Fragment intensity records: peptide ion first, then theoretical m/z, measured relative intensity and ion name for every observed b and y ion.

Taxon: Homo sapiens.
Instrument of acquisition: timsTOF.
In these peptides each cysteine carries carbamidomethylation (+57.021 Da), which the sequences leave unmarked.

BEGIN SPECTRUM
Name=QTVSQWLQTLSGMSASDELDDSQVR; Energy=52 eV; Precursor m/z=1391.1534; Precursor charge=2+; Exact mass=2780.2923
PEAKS
489.278|726 "y4",
544.273|524 "b5",
719.332|1000 "y6",
730.352|709 "b6",
832.416|541 "y7",
843.436|524 "b7",
1072.542|476 "b9",
1234.555|468 "y11",
1272.658|298 "b11",
1321.587|500 "y12",
1460.720|589 "b13",
1509.649|323 "y14",
1547.752|363 "b14",
1596.681|298 "y15",
1618.789|452 "b15"
END SPECTRUM

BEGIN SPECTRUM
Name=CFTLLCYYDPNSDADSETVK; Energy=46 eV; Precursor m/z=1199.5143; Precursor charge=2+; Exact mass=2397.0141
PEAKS
308.106|1000 "b2",
409.154|361 "b3",
522.238|697 "b4",
563.304|418 "y5",
635.322|492 "b5",
678.330|1000 "y6",
795.353|688 "b6",
864.395|394 "y8",
1121.479|361 "b8",
1162.522|262 "y11",
1236.506|565 "b9",
1277.549|221 "y12",
1440.613|303 "y13"
END SPECTRUM

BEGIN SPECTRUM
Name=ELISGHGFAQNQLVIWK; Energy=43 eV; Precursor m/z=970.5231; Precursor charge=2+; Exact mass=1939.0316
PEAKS
333.192|792 "y2",
446.276|1000 "y3",
545.345|649 "y4",
637.330|987 "b6",
658.429|766 "y5",
694.352|805 "b7",
841.420|532 "b8",
1040.516|961 "b10",
1099.626|520 "y9",
1303.716|701 "y11",
1494.770|922 "b14"
END SPECTRUM

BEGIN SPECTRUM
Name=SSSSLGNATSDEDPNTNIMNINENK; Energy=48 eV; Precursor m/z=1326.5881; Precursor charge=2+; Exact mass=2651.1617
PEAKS
504.241|702 "y4",
617.325|298 "y5",
731.368|798 "y6",
862.409|519 "y7",
1251.497|1000 "b13",
1401.679|846 "y12"
END SPECTRUM

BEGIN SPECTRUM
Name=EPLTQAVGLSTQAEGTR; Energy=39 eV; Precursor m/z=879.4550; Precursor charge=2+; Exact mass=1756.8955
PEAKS
333.188|971 "y3",
441.234|779 "b4",
533.268|865 "y5",
569.293|1000 "b5",
640.330|644 "b6",
661.326|500 "y6",
739.398|885 "b7",
762.374|461 "y7",
849.406|1000 "y8",
909.504|644 "b9",
962.490|548 "y9",
1019.512|664 "y10",
1189.617|529 "y12",
1418.723|279 "y14"
END SPECTRUM

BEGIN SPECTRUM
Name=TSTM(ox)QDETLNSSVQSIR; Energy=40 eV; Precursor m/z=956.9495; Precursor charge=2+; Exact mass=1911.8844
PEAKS
375.235|346 "y3",
437.170|641 "b4",
503.294|795 "y4",
565.229|417 "b5",
602.362|423 "y5",
680.256|224 "b6",
689.394|551 "y6",
776.426|494 "y7",
809.298|442 "b7",
890.469|1000 "y8",
910.346|442 "b8",
1003.553|353 "y9",
1023.430|301 "b9",
1104.601|308 "y10",
1137.473|532 "b10",
1224.505|346 "b11",
1233.643|423 "y11",
1311.537|301 "b12",
1348.670|244 "y12",
1410.605|429 "b13"
END SPECTRUM

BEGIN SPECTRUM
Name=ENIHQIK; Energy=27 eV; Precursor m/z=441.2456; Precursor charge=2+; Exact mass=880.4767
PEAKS
244.093|971 "b2",
357.177|500 "b3",
525.314|1000 "y4",
622.294|571 "b5",
638.398|650 "y5",
735.378|329 "b6",
752.441|400 "y6"
END SPECTRUM